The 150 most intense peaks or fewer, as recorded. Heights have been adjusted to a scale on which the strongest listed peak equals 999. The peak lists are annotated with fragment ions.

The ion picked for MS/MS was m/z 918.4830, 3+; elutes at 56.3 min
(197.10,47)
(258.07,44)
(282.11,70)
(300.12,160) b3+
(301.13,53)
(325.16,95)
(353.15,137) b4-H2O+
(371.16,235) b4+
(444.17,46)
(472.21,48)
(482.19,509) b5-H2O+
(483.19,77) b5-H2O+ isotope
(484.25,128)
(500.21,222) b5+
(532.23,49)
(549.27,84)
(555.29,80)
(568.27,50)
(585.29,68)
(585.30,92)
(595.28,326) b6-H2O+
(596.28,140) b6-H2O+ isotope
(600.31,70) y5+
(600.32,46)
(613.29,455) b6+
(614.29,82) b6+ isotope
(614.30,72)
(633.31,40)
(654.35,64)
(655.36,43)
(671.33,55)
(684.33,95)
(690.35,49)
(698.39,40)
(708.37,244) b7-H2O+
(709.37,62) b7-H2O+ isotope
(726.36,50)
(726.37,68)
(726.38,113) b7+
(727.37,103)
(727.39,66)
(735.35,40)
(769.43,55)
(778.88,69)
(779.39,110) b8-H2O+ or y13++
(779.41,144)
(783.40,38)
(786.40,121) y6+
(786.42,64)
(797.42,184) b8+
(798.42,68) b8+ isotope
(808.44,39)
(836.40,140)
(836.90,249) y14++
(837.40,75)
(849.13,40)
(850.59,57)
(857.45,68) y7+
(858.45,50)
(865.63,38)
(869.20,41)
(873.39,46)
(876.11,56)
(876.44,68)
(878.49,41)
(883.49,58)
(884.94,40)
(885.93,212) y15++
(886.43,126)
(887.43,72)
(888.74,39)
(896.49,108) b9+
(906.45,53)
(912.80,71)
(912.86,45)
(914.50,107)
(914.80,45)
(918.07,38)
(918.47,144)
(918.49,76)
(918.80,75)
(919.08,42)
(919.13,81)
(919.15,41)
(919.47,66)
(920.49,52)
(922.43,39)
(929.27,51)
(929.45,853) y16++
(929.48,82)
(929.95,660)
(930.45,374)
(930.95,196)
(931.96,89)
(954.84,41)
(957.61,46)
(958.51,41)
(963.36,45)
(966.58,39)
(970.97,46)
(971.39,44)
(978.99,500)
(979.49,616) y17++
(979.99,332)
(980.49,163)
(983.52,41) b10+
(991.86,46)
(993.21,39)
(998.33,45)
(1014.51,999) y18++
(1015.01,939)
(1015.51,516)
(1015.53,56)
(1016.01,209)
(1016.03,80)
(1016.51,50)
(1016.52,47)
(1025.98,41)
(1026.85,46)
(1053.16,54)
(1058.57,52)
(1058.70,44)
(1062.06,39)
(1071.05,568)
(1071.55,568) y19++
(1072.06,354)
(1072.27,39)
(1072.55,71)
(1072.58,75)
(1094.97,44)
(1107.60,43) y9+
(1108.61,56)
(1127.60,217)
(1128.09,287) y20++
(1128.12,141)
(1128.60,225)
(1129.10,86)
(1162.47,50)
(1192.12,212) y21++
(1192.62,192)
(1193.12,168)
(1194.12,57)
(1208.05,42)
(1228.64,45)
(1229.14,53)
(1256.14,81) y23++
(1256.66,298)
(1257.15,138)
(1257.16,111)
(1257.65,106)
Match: EIGAELLAVSVDSQFSHLAWINTPR
Probability: 99%
Formula: C124H193N33O38; Mass error: +3.2 ppm; Share of listed intensity explained: 38%; Bonds covered: 14 of 24; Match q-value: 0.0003; Source protein: thioredoxin-dependent peroxiredoxin (prx1, W8VZ53); Residues: 64-88

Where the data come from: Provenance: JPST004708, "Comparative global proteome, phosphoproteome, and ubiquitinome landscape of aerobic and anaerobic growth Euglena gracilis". Sample species: Euglena gracilis. Conditions of this sample: strain: NIES-48; material: cells; treatment: aerobic; medium: nitrogen-free modified Cramer-Myers medium pH 3.5; extract: K-epsilon-GG ubiquitin remnant peptide enrichment; method: timsTOF HT, 60 min gradient, DDA. Digest: trypsin. Expect fragment mass errors of up to 0.5 m/z.